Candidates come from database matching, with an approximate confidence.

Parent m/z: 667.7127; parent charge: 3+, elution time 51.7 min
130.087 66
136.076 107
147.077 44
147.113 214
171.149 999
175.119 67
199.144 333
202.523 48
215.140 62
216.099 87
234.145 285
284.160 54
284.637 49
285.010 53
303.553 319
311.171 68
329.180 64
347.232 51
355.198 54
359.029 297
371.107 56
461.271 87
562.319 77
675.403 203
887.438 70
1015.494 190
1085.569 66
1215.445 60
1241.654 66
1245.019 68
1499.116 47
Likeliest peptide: VVLYRPNQDQILTNISK - 99%
Modifications: none
Mass error: +5.4 ppm
Cleavages seen: 8 of 16
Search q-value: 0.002
Observed mass: 2000.116 Da
Termini: one end was not made by the enzyme
Assignments: y1 147.113, y2 234.145, y3 347.232, y4 461.271, y5 562.319, y6 675.403, b2 199.144, b9 1085.569, y1-NH3 130.087, a2 171.149, int(LT) 215.140, int(TN) 216.099, int(LTN-H2O) 311.171, int(LTN) 329.180, imm. Y 136.076

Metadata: Sample origin: Equus caballus. enzyme=trypsin. What were the spectra measured on? Q Exactive HF.